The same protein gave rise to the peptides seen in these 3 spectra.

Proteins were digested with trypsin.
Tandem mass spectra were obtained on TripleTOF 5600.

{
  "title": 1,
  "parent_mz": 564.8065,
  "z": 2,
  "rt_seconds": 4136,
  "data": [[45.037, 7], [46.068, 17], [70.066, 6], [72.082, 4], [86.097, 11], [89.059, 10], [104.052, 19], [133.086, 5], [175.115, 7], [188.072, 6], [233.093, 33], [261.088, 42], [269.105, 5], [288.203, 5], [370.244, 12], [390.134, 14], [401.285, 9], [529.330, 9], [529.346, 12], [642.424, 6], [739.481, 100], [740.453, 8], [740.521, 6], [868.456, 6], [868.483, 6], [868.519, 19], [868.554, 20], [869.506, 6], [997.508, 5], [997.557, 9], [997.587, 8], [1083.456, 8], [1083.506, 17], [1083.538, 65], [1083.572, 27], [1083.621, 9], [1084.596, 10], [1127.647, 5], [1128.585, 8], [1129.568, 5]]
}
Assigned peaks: 70.07 -> immonium P | 86.10 -> immonium L/I | 104.05 -> immonium M | 175.12 -> y1 | 233.09 -> a2 | 261.09 -> b2 | 288.20 -> y2 | 370.24 -> y6++ | 390.13 -> b3 | 401.29 -> y3 | 529.35 -> y4 | 642.42 -> y5 | 739.48 -> y6 | 868.52 -> y7 | 997.56 -> y8
Proposed sequence: MEEPIQLLR (confidence 99%)

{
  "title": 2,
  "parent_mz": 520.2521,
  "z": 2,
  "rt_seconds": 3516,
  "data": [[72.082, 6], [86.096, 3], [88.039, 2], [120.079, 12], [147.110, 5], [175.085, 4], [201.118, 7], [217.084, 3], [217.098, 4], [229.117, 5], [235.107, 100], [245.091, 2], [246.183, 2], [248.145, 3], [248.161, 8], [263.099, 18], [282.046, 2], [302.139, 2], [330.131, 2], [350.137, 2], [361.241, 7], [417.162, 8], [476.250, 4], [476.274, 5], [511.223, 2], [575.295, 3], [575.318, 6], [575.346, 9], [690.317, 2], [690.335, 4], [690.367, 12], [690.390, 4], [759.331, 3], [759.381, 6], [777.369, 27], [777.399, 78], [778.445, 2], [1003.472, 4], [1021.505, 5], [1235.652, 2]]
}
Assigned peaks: 72.08 -> immonium V | 86.10 -> immonium L/I | 88.04 -> a1 | 120.08 -> immonium F | 147.11 -> y1 | 229.12 -> int. DL | 235.11 -> a2 | 245.09 -> b2-H2O | 248.16 -> y2 | 263.10 -> b2 | 302.14 -> int. SDV | 330.13 -> int. DVD | 350.14 -> b3 | 361.24 -> y3 | 417.16 -> int. SDVD | 476.27 -> y4 | 575.35 -> y5 | 690.37 -> y6 | 759.38 -> y7-H2O | 777.40 -> y7
Proposed sequence: DFSDVDLTK (confidence 99%)

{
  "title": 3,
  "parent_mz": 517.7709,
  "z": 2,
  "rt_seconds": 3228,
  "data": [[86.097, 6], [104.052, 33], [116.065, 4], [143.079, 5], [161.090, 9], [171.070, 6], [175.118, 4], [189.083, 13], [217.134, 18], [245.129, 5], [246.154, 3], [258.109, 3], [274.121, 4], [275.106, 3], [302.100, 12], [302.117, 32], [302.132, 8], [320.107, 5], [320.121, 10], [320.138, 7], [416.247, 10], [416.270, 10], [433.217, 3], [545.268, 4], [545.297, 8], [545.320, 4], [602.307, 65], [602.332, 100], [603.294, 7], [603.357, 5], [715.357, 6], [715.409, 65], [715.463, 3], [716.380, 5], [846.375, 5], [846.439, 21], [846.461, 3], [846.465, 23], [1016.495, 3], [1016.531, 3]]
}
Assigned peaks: 86.10 -> immonium L/I | 104.05 -> immonium M | 161.09 -> a2 | 171.07 -> b2-H2O | 175.12 -> y1 | 189.08 -> b2 | 217.13 -> int. MI-CO | 245.13 -> int. MI | 246.15 -> y2 | 258.11 -> int. GEA | 302.12 -> b3-H2O | 320.12 -> b3 | 416.27 -> y4 | 433.22 -> b4 | 545.30 -> y5 | 602.33 -> y6 | 715.41 -> y7 | 846.44 -> y8
Proposed sequence: STMIGEAVAR (confidence 99%)

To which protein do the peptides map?
Arginine--tRNA ligase (argS, A5VL03, Limosilactobacillus reuteri).

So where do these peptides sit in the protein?
STMIGEAVAR (134-143), MEEPIQLLR (263-271), DFSDVDLTK (467-475).

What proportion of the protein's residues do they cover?
Residues covered: 28; residues in the protein: 562; coverage: 5%.